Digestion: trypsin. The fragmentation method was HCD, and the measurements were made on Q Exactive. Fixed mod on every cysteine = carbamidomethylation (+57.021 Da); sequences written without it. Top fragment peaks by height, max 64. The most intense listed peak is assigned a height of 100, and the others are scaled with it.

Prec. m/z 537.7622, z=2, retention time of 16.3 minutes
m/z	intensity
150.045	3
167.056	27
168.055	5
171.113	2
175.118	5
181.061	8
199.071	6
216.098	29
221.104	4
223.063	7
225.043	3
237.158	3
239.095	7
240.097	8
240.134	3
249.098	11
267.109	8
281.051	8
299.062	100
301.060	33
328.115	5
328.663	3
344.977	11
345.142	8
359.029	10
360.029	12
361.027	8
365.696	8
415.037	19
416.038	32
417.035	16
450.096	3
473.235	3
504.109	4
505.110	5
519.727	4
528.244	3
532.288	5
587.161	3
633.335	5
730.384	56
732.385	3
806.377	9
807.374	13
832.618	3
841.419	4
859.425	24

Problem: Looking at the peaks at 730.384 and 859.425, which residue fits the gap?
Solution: Delta = 129.041; match: glutamate (E) (residue mass 129.043).

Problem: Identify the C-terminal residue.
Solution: Arginine (R)

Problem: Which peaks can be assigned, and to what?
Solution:
* 175.12 = y(1)
* 199.07 = b(2)-NH3
* 216.10 = b(2)
* 328.12 = b(3)-NH3
* 345.14 = b(3)
* 365.70 = y(7)++
* 532.29 = y(5)
* 633.34 = y(6)
* 730.38 = y(7)
* 841.42 = y(8)-H2O
* 859.43 = y(8)

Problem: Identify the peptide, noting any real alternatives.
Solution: SQEPTGNSVR
Confidence: 99%

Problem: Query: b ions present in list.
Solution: b2 and b3.